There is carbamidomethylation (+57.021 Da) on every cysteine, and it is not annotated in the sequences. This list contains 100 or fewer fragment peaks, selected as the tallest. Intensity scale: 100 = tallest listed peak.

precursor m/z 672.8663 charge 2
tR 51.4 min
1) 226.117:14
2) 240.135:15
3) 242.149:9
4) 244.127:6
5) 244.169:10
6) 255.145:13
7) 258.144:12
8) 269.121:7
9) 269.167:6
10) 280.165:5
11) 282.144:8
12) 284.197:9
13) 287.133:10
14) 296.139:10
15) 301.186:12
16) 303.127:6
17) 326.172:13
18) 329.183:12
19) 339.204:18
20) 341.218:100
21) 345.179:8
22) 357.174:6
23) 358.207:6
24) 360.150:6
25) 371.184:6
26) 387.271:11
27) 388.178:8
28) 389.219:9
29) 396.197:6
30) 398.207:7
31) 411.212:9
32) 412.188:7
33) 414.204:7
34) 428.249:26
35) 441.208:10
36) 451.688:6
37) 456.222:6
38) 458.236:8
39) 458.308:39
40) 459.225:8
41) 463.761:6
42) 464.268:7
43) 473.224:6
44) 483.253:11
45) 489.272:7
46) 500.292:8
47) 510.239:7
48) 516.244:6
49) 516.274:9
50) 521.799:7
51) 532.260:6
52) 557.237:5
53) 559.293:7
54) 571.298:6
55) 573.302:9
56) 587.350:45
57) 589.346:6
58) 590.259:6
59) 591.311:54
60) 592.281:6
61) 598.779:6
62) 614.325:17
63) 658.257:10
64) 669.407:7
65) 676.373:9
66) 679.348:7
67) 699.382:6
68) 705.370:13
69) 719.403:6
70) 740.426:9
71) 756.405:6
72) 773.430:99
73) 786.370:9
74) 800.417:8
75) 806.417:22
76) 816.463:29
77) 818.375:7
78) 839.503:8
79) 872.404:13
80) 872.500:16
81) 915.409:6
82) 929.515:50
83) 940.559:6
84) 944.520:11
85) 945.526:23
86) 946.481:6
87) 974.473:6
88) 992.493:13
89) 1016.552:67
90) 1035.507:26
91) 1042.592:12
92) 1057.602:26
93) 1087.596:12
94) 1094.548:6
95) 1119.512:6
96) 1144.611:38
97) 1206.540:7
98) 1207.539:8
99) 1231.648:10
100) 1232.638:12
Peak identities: y3 (387.27) | y4 (458.31) | y5 (587.35) | y6 (773.43) | y7 (872.50) | y8 (929.52) | y9 (1016.55) | y10 (1087.60) | y11 (1144.61) | y12 (1231.65) | b3 (258.14) | b4 (329.18) | y6-NH3 (756.41) | b3-H2O (240.14) | b5-H2O (398.21) | a4 (301.19) | internal SGV-H2O (226.12) | internal SGV (244.13) | internal AIV (284.20)
Top hit: LSGASGVWEAIVR, probability 99%
PTMs: none; Mass error: -1.3 ppm; Intensity explained: 35%; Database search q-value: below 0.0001; Measured neutral mass: 1343.718 Da; Residues the ladder does not order: I11-R13

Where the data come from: Organism: Arabidopsis thaliana. GS-tagged KNL2 was affinity-purified on IgG magnetic beads from PSB-D cell extracts, separated by SDS-PAGE, and the gel lanes were sliced and digested in-gel with trypsin. Peptides were run on a C18 nanoLC coupled to a maXis plus UHR-QTOF with DDA and CID. The sample: extract: IgG bead affinity purification, in-gel tryptic digest. Protease for the digest: trypsin. Run on maXis.